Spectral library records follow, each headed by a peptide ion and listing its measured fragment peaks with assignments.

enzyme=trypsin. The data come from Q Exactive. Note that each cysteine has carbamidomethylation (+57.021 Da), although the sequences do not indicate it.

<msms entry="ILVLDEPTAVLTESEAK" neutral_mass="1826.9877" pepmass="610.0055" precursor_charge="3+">
<peaks>
<pt mz="1760.0455" intensity="9.8"/>
<pt mz="1164.6133" intensity="7.1"/>
<pt mz="1048.5441" intensity="8.1" label="y10"/>
<pt mz="876.4585" intensity="10.1" label="y8"/>
<pt mz="777.3977" intensity="69.5" label="y7"/>
<pt mz="776.6482" intensity="6.5"/>
<pt mz="759.3959" intensity="10.0" label="y7-H2O"/>
<pt mz="664.3177" intensity="100.0" label="y6"/>
<pt mz="570.3132" intensity="5.6"/>
<pt mz="563.2656" intensity="10.2" label="y5"/>
<pt mz="545.2522" intensity="8.3" label="y5-H2O"/>
<pt mz="525.2721" intensity="52.5"/>
<pt mz="471.2420" intensity="6.9"/>
<pt mz="457.2316" intensity="8.0" label="int(VLDE)"/>
<pt mz="443.8252" intensity="9.6"/>
<pt mz="434.2255" intensity="35.0" label="y4"/>
<pt mz="369.2152" intensity="6.1" label="int(PTAV)"/>
<pt mz="358.1613" intensity="24.8" label="int(LDE)"/>
<pt mz="355.0699" intensity="34.0"/>
<pt mz="347.1925" intensity="9.6" label="y3"/>
<pt mz="339.6153" intensity="5.2"/>
<pt mz="329.1831" intensity="6.6" label="y3-H2O"/>
<pt mz="328.1854" intensity="11.4" label="int(VLD)"/>
<pt mz="326.2447" intensity="12.5" label="b3"/>
<pt mz="300.1182" intensity="7.1"/>
<pt mz="299.0605" intensity="6.5"/>
<pt mz="275.1210" intensity="8.8"/>
<pt mz="270.1443" intensity="9.1" label="int(PTA)"/>
<pt mz="264.1415" intensity="31.7"/>
<pt mz="260.1975" intensity="6.6"/>
<pt mz="252.1333" intensity="8.8" label="int(PTA-H2O)"/>
<pt mz="245.0759" intensity="11.6" label="int(DE)"/>
<pt mz="243.1347" intensity="6.8"/>
<pt mz="233.0952" intensity="7.0"/>
<pt mz="231.0967" intensity="17.1" label="int(TE)"/>
<pt mz="229.1182" intensity="27.9" label="int(LD)"/>
<pt mz="227.1757" intensity="58.2" label="b2"/>
<pt mz="218.1501" intensity="40.7" label="y2"/>
<pt mz="217.0813" intensity="6.5" label="int(ES)"/>
<pt mz="215.1384" intensity="39.4" label="int(LT)"/>
<pt mz="213.1596" intensity="18.8" label="int(LV)"/>
<pt mz="201.1234" intensity="27.2" label="y2-NH3"/>
<pt mz="200.1387" intensity="11.0" label="y2-H2O"/>
<pt mz="199.1808" intensity="98.8" label="a2"/>
<pt mz="199.1073" intensity="5.2" label="int(PT)"/>
<pt mz="199.0700" intensity="5.9" label="int(ES-H2O)"/>
<pt mz="197.1290" intensity="7.8" label="int(LT-H2O)"/>
<pt mz="187.0707" intensity="7.2"/>
<pt mz="185.1646" intensity="58.5" label="int(LV-CO)"/>
<pt mz="181.0970" intensity="25.9" label="int(PT-H2O)"/>
<pt mz="175.1193" intensity="7.7"/>
<pt mz="171.1130" intensity="11.0" label="int(AV)"/>
<pt mz="170.0615" intensity="5.8"/>
<pt mz="159.0909" intensity="21.9"/>
<pt mz="147.1132" intensity="35.9" label="y1"/>
<pt mz="143.1177" intensity="7.0" label="int(AV-CO)"/>
<pt mz="136.0755" intensity="29.1"/>
<pt mz="130.0860" intensity="8.3" label="y1-NH3"/>
<pt mz="130.0653" intensity="14.8"/>
<pt mz="129.1024" intensity="73.1" label="y1-H2O"/>
<pt mz="120.0815" intensity="75.4"/>
<pt mz="110.0715" intensity="9.7"/>
<pt mz="104.0531" intensity="8.9"/>
<pt mz="102.0553" intensity="18.3" label="imm E"/>
</peaks>
</msms>
Probability: 99%

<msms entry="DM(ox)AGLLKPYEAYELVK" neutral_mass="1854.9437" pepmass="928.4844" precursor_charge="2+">
<peaks>
<pt mz="1596.7708" intensity="15.1"/>
<pt mz="1560.7190" intensity="8.1"/>
<pt mz="1365.6947" intensity="19.1"/>
<pt mz="1281.7043" intensity="6.8"/>
<pt mz="1254.6074" intensity="8.0"/>
<pt mz="1252.6218" intensity="100.0"/>
<pt mz="1205.5835" intensity="9.6" label="b11"/>
<pt mz="1165.5751" intensity="33.8"/>
<pt mz="1111.5623" intensity="57.2" label="y9"/>
<pt mz="1064.5306" intensity="30.3"/>
<pt mz="963.4875" intensity="13.6"/>
<pt mz="881.4039" intensity="6.1"/>
<pt mz="866.3953" intensity="11.1"/>
<pt mz="838.4281" intensity="6.5"/>
<pt mz="834.4427" intensity="32.3"/>
<pt mz="753.3068" intensity="17.7" label="int(PYEAYE)"/>
<pt mz="722.3799" intensity="9.1"/>
<pt mz="721.3573" intensity="28.9"/>
<pt mz="708.2963" intensity="6.0"/>
<pt mz="617.2936" intensity="7.5" label="b6"/>
<pt mz="565.2725" intensity="21.3"/>
<pt mz="553.2970" intensity="10.8" label="b6-CH4SO"/>
<pt mz="504.2122" intensity="11.5" label="b5"/>
<pt mz="476.2177" intensity="9.8" label="a5"/>
<pt mz="473.1702" intensity="9.0"/>
<pt mz="472.1850" intensity="19.2"/>
<pt mz="461.2041" intensity="14.7" label="int(PYEA)"/>
<pt mz="455.1606" intensity="8.2"/>
<pt mz="442.4845" intensity="7.3"/>
<pt mz="440.2129" intensity="16.5" label="b5-CH4SO"/>
<pt mz="436.2286" intensity="28.5"/>
<pt mz="412.2146" intensity="5.8"/>
<pt mz="391.1277" intensity="32.0" label="b4"/>
<pt mz="390.1656" intensity="5.4" label="int(PYE)"/>
<pt mz="373.1180" intensity="5.7" label="b4-H2O"/>
<pt mz="344.1815" intensity="6.2"/>
<pt mz="344.1280" intensity="12.4"/>
<pt mz="334.1067" intensity="8.2" label="b3"/>
<pt mz="327.1302" intensity="16.3" label="b4-CH4SO"/>
<pt mz="293.1133" intensity="8.8"/>
<pt mz="270.1089" intensity="8.9" label="b3-CH4SO"/>
<pt mz="263.0699" intensity="28.0" label="b2"/>
<pt mz="260.1072" intensity="7.9"/>
<pt mz="246.1822" intensity="20.0" label="y2"/>
<pt mz="243.0813" intensity="7.0"/>
<pt mz="242.1863" intensity="6.9"/>
<pt mz="242.1506" intensity="7.1" label="int(AGL)"/>
<pt mz="242.0970" intensity="9.1"/>
<pt mz="232.1112" intensity="16.7"/>
<pt mz="231.0975" intensity="25.5"/>
<pt mz="214.1000" intensity="14.6"/>
<pt mz="213.0874" intensity="8.5"/>
<pt mz="197.1298" intensity="7.3"/>
<pt mz="184.1082" intensity="22.8"/>
<pt mz="182.0449" intensity="27.2"/>
<pt mz="175.1192" intensity="8.0"/>
<pt mz="167.0823" intensity="34.3"/>
<pt mz="147.1134" intensity="40.0" label="y1"/>
<pt mz="136.0763" intensity="64.3" label="imm Y"/>
<pt mz="130.0866" intensity="16.7" label="y1-NH3"/>
<pt mz="129.1028" intensity="65.5" label="y1-H2O"/>
<pt mz="120.0809" intensity="14.4"/>
<pt mz="102.0555" intensity="15.9" label="imm E"/>
<pt mz="101.0718" intensity="8.1"/>
</peaks>
</msms>
Probability: 99%

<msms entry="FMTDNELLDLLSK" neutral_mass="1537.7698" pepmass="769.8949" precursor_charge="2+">
<peaks>
<pt mz="1399.9304" intensity="1.4"/>
<pt mz="1260.6754" intensity="8.0" label="y11"/>
<pt mz="1159.6143" intensity="4.9" label="y10"/>
<pt mz="1061.4519" intensity="1.5" label="b9-H2O"/>
<pt mz="1044.5907" intensity="5.1" label="y9"/>
<pt mz="930.5471" intensity="4.4" label="y8"/>
<pt mz="801.5082" intensity="12.7" label="y7"/>
<pt mz="801.3636" intensity="5.1"/>
<pt mz="784.3383" intensity="1.6"/>
<pt mz="688.4249" intensity="16.0" label="y6"/>
<pt mz="592.2086" intensity="1.4" label="b5-NH3"/>
<pt mz="585.2886" intensity="3.4"/>
<pt mz="575.3436" intensity="14.9" label="y5"/>
<pt mz="573.2543" intensity="3.7"/>
<pt mz="556.2247" intensity="2.6"/>
<pt mz="555.2416" intensity="1.8"/>
<pt mz="528.2323" intensity="3.2"/>
<pt mz="472.2059" intensity="3.1" label="int(DNEL)"/>
<pt mz="471.2479" intensity="1.9" label="int(ELLD)"/>
<pt mz="460.3132" intensity="14.8" label="y4"/>
<pt mz="460.1678" intensity="7.8" label="int(TDNE)"/>
<pt mz="455.2876" intensity="3.5" label="int(LLDL)"/>
<pt mz="453.2344" intensity="1.5"/>
<pt mz="442.1579" intensity="1.4"/>
<pt mz="431.2611" intensity="4.8"/>
<pt mz="429.2356" intensity="2.0" label="int(DLLS)"/>
<pt mz="427.2917" intensity="1.6"/>
<pt mz="427.1846" intensity="2.4"/>
<pt mz="359.1212" intensity="5.0" label="int(DNE)"/>
<pt mz="357.1765" intensity="4.5" label="int(NEL)"/>
<pt mz="347.2296" intensity="11.6" label="y3"/>
<pt mz="342.2038" intensity="14.4" label="int(LLD)"/>
<pt mz="331.1252" intensity="4.4" label="int(TDN)"/>
<pt mz="319.1512" intensity="2.5"/>
<pt mz="279.1169" intensity="10.1" label="b2"/>
<pt mz="251.1222" intensity="56.1" label="a2"/>
<pt mz="244.0935" intensity="8.2" label="int(NE)"/>
<pt mz="243.1339" intensity="1.5" label="int(EL)"/>
<pt mz="234.1457" intensity="25.3" label="y2"/>
<pt mz="233.0957" intensity="3.3" label="int(MT)"/>
<pt mz="231.1137" intensity="1.5"/>
<pt mz="230.0767" intensity="3.3" label="int(DN)"/>
<pt mz="229.1183" intensity="8.5" label="int(LD)"/>
<pt mz="227.1759" intensity="1.6" label="int(LL)"/>
<pt mz="226.1180" intensity="1.7"/>
<pt mz="226.0826" intensity="2.7" label="int(NE-H2O)"/>
<pt mz="217.0820" intensity="2.9" label="int(TD)"/>
<pt mz="216.0987" intensity="1.8" label="int(NE-CO)"/>
<pt mz="207.0990" intensity="8.7"/>
<pt mz="205.1004" intensity="5.2" label="int(MT-CO)"/>
<pt mz="203.1186" intensity="100.0"/>
<pt mz="201.1239" intensity="5.2" label="int(LS)"/>
<pt mz="199.1811" intensity="2.4" label="int(LL-CO)"/>
<pt mz="189.0873" intensity="1.4" label="int(TD-CO)"/>
<pt mz="171.0765" intensity="1.5"/>
<pt mz="158.0966" intensity="13.8"/>
<pt mz="147.1130" intensity="8.6" label="y1"/>
<pt mz="136.0762" intensity="3.6"/>
<pt mz="130.0871" intensity="6.2" label="y1-NH3"/>
<pt mz="129.1028" intensity="15.1" label="y1-H2O"/>
<pt mz="120.0814" intensity="55.9" label="imm F"/>
<pt mz="110.0714" intensity="3.1"/>
<pt mz="105.0663" intensity="3.9"/>
<pt mz="102.0558" intensity="1.6" label="imm E"/>
</peaks>
</msms>
Probability: 99%

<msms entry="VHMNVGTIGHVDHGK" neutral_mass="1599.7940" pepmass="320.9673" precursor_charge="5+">
<peaks>
<pt mz="555.2975" intensity="2.4"/>
<pt mz="537.2828" intensity="2.4" label="y5-H2O"/>
<pt mz="531.3538" intensity="4.2"/>
<pt mz="529.3453" intensity="12.5"/>
<pt mz="500.2844" intensity="3.8"/>
<pt mz="456.2160" intensity="2.5" label="y4"/>
<pt mz="442.8506" intensity="3.0"/>
<pt mz="432.2837" intensity="13.6"/>
<pt mz="417.2525" intensity="4.2"/>
<pt mz="416.3080" intensity="2.4"/>
<pt mz="416.2607" intensity="11.5"/>
<pt mz="395.2037" intensity="2.3"/>
<pt mz="383.1494" intensity="2.7" label="int(HMN)"/>
<pt mz="378.1898" intensity="2.5"/>
<pt mz="377.1956" intensity="15.3"/>
<pt mz="368.1755" intensity="12.0" label="b3"/>
<pt mz="361.2458" intensity="4.1"/>
<pt mz="341.1919" intensity="6.0" label="y3"/>
<pt mz="308.1712" intensity="6.3" label="int(IGH)"/>
<pt mz="303.2141" intensity="3.3"/>
<pt mz="303.1782" intensity="3.1"/>
<pt mz="290.1617" intensity="11.6"/>
<pt mz="286.1499" intensity="3.7"/>
<pt mz="285.2273" intensity="8.8"/>
<pt mz="276.1686" intensity="2.4"/>
<pt mz="253.0933" intensity="6.7"/>
<pt mz="248.1613" intensity="20.8"/>
<pt mz="237.1352" intensity="33.8" label="b2"/>
<pt mz="230.1502" intensity="5.8"/>
<pt mz="225.0990" intensity="2.3"/>
<pt mz="220.1088" intensity="11.1"/>
<pt mz="218.1501" intensity="2.9"/>
<pt mz="209.1396" intensity="8.5" label="a2"/>
<pt mz="204.1348" intensity="8.1" label="y2"/>
<pt mz="199.1803" intensity="6.5"/>
<pt mz="197.1291" intensity="4.6"/>
<pt mz="195.0883" intensity="48.8"/>
<pt mz="193.1083" intensity="3.1"/>
<pt mz="187.1442" intensity="9.3"/>
<pt mz="185.1655" intensity="21.1"/>
<pt mz="185.1288" intensity="5.5"/>
<pt mz="178.0613" intensity="7.1"/>
<pt mz="175.1192" intensity="26.5"/>
<pt mz="171.1125" intensity="7.4"/>
<pt mz="169.1338" intensity="3.2"/>
<pt mz="167.0935" intensity="12.3"/>
<pt mz="166.0617" intensity="14.4"/>
<pt mz="164.1187" intensity="3.2"/>
<pt mz="158.0928" intensity="3.7"/>
<pt mz="157.1338" intensity="9.2"/>
<pt mz="155.1183" intensity="5.5"/>
<pt mz="149.0233" intensity="10.7"/>
<pt mz="147.1130" intensity="21.8" label="y1"/>
<pt mz="141.1026" intensity="7.3"/>
<pt mz="136.0763" intensity="27.6"/>
<pt mz="134.0452" intensity="12.0"/>
<pt mz="130.0863" intensity="16.2" label="y1-NH3"/>
<pt mz="129.1025" intensity="37.4" label="y1-H2O"/>
<pt mz="122.0716" intensity="7.4"/>
<pt mz="120.0813" intensity="27.5"/>
<pt mz="116.0343" intensity="3.4"/>
<pt mz="113.0714" intensity="7.8"/>
<pt mz="110.0720" intensity="100.0" label="imm H"/>
<pt mz="104.0533" intensity="3.1" label="imm M"/>
</peaks>
</msms>
Probability: 99%

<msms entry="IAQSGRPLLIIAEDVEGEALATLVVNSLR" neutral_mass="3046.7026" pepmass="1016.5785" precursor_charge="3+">
<peaks>
<pt mz="2818.8618" intensity="9.5"/>
<pt mz="2346.2783" intensity="11.3"/>
<pt mz="2274.1841" intensity="11.9"/>
<pt mz="1705.9691" intensity="12.1" label="b16"/>
<pt mz="1477.8176" intensity="65.7" label="b14"/>
<pt mz="1471.8013" intensity="16.8" label="y14"/>
<pt mz="1417.7798" intensity="7.7"/>
<pt mz="1412.0913" intensity="8.3"/>
<pt mz="1342.7706" intensity="71.9" label="y13"/>
<pt mz="1285.7488" intensity="8.5" label="y12"/>
<pt mz="1233.7715" intensity="11.2" label="b12"/>
<pt mz="1205.8210" intensity="7.0"/>
<pt mz="1163.7445" intensity="18.2"/>
<pt mz="1162.7244" intensity="34.5" label="b11"/>
<pt mz="1157.7081" intensity="22.0"/>
<pt mz="1156.7250" intensity="45.2" label="y11"/>
<pt mz="1135.7234" intensity="6.7"/>
<pt mz="1134.7413" intensity="10.0" label="a11"/>
<pt mz="1093.7001" intensity="8.2"/>
<pt mz="1085.6606" intensity="70.8" label="y10"/>
<pt mz="1049.6504" intensity="100.0" label="b10"/>
<pt mz="1021.6495" intensity="6.5" label="a10"/>
<pt mz="973.5726" intensity="41.0"/>
<pt mz="972.5877" intensity="86.0" label="y9"/>
<pt mz="936.5585" intensity="54.7" label="b9"/>
<pt mz="903.5292" intensity="7.3"/>
<pt mz="901.5479" intensity="79.9" label="y8"/>
<pt mz="800.4954" intensity="27.1" label="y7"/>
<pt mz="687.4176" intensity="67.4" label="y6"/>
<pt mz="613.3392" intensity="12.6" label="b6"/>
<pt mz="588.3491" intensity="54.9" label="y5"/>
<pt mz="525.8293" intensity="9.7"/>
<pt mz="515.2999" intensity="6.1"/>
<pt mz="489.2778" intensity="34.5" label="y4"/>
<pt mz="468.7831" intensity="11.6" label="b9++"/>
<pt mz="454.7891" intensity="6.6"/>
<pt mz="429.2009" intensity="13.8" label="int(IAED)"/>
<pt mz="395.5598" intensity="5.5"/>
<pt mz="375.2348" intensity="12.7" label="y3"/>
<pt mz="371.1918" intensity="5.0" label="int(GEAL)"/>
<pt mz="369.1389" intensity="8.4"/>
<pt mz="343.2009" intensity="7.5"/>
<pt mz="316.1135" intensity="34.0" label="int(AED)"/>
<pt mz="314.1727" intensity="8.0" label="int(IAE)"/>
<pt mz="313.1871" intensity="5.1" label="b3"/>
<pt mz="298.1041" intensity="10.6" label="int(AED-H2O)"/>
<pt mz="261.6033" intensity="4.7"/>
<pt mz="227.1751" intensity="5.4" label="int(LL)"/>
<pt mz="215.1026" intensity="8.2" label="int(DV)"/>
<pt mz="201.0873" intensity="8.9" label="int(AE)"/>
<pt mz="200.1021" intensity="5.9" label="int(AQ)"/>
<pt mz="199.1808" intensity="6.4" label="int(LL-CO)"/>
<pt mz="188.4659" intensity="4.7"/>
<pt mz="187.1077" intensity="8.5" label="int(DV-CO)"/>
<pt mz="187.0713" intensity="7.6" label="int(EG)"/>
<pt mz="185.1291" intensity="31.6" label="b2"/>
<pt mz="175.1194" intensity="25.9" label="y1"/>
<pt mz="157.1332" intensity="12.8" label="a2"/>
<pt mz="141.0653" intensity="4.6"/>
<pt mz="136.0762" intensity="7.0"/>
<pt mz="101.0712" intensity="7.3" label="imm Q"/>
</peaks>
</msms>
Probability: 99%